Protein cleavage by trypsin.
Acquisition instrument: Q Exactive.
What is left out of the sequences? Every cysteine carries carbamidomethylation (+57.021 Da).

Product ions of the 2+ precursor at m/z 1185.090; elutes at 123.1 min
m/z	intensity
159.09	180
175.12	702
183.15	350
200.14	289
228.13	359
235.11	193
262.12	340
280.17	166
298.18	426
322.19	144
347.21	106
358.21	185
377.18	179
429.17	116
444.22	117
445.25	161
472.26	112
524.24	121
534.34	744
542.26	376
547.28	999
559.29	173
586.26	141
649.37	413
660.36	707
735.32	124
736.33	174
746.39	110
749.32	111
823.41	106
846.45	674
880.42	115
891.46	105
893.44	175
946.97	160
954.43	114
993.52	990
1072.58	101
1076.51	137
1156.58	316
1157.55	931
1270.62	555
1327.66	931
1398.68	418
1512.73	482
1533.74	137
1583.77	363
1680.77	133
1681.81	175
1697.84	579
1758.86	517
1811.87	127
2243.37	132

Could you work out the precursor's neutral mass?
2368.165 Da = 2 × (m/z − 1.00728).

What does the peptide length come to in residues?
The peptide has 21 residues.

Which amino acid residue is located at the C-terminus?
R, that is, arginine.

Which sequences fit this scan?
SPIFNLNANAGLYTEDDLVFR (prob. 0.99)

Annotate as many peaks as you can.
175.12 y1; 200.14 internal NL-CO; 228.13 internal NL; 262.12 internal FN; 280.17 b3-H2O; 298.18 b3; 322.19 y2; 358.21 internal PIF; 445.25 b4; 472.26 internal PIFN; 534.34 y4; 542.26 b5-NH3; 559.29 b5; 649.37 y5; 746.39 y6-H2O; 893.44 y7; 1157.55 y9; 1270.62 y10; 1327.66 y11; 1512.73 y13; 1583.77 y14